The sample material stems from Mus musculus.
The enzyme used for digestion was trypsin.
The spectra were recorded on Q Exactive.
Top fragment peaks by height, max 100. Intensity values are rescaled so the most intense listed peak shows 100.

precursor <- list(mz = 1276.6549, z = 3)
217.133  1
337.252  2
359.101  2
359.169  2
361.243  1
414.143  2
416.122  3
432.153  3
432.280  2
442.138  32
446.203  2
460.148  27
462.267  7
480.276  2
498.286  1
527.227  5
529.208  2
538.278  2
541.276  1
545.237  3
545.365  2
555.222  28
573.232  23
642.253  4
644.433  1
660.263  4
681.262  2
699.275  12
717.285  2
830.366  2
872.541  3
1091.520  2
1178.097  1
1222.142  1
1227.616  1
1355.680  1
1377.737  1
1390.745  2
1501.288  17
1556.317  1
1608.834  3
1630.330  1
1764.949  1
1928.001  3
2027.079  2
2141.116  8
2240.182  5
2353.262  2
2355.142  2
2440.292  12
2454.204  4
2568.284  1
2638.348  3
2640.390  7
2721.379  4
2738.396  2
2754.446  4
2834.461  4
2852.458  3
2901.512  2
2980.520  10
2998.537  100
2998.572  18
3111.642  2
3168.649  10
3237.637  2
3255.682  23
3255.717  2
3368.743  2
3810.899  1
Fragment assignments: 361.243: y3, 432.280: y4, 545.365: y5, 644.433: y6, 872.541: y8, 1355.680: y12, 1608.834: y15, 1764.949: y16, 1928.001: y17, 2027.079: y18, 2141.116: y19, 2240.182: y20, 2353.262: y21, 2440.292: y22, 2640.390: y24, 2754.446: y25, 1377.737: y25++, 2901.512: y26, 2998.572: y27, 3111.642: y28, 1556.317: y28++, 3168.649: y29, 3255.717: y30, 359.101: b3, 460.148: b4, 573.232: b5, 660.263: b6, 717.285: b7, 830.366: b8, 442.138: b4-H2O, 555.222: b5-H2O, 642.253: b6-H2O, 699.275: b7-H2O, 432.153: a4, 545.237: a5, 359.169: internal PFN, 446.203: internal PFNS
Leading candidate: C(pyrocam)TNTISGIPFNSISLVNVYRPGVHC(cam)ADVEVIATLK [leaning]